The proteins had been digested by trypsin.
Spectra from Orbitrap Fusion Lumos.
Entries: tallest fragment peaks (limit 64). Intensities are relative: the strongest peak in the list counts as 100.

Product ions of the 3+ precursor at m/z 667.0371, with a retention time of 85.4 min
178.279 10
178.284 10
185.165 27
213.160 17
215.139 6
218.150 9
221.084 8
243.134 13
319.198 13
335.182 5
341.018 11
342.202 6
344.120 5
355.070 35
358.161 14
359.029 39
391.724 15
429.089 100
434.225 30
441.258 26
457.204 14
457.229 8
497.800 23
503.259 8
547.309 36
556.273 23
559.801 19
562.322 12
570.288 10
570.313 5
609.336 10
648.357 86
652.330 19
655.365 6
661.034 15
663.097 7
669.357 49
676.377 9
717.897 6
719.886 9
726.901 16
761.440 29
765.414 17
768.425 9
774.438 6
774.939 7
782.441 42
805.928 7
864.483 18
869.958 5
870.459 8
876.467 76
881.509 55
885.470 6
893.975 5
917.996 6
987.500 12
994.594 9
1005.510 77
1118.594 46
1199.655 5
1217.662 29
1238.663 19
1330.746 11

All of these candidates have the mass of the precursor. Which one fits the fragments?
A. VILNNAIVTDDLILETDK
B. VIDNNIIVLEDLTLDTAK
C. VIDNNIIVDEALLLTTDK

Candidate B, VIDNNIIVLEDLTLDTAK.

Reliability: 99%
Peaks accounted for:
* 218.150 = y2
* 319.198 = y3
* 434.225 = y4
* 547.309 = y5
* 648.357 = y6
* 761.440 = y7
* 876.467 = y8
* 1005.510 = y9
* 503.259 = y9^2
* 1118.594 = y10
* 559.801 = y10^2
* 1217.662 = y11
* 609.336 = y11^2
* 1330.746 = y12
* 893.975 = y16^2
* 213.160 = b2
* 556.273 = b5
* 669.357 = b6
* 782.441 = b7
* 881.509 = b8
* 994.594 = b9
* 1238.663 = b11
* 987.500 = y9-H2O
* 1199.655 = y11-H2O
* 885.470 = y16-NH3^2
* 652.330 = b6-NH3
* 765.414 = b7-NH3
* 864.483 = b8-NH3
* 185.165 = a2
* 661.034 = precursor-H2O^3
* 215.139 = internal LT
* 243.134 = internal LE
* 342.202 = internal VLE
* 344.120 = internal DNN
* 358.161 = internal LED
* 457.204 = internal IDNN
* 457.229 = internal VLED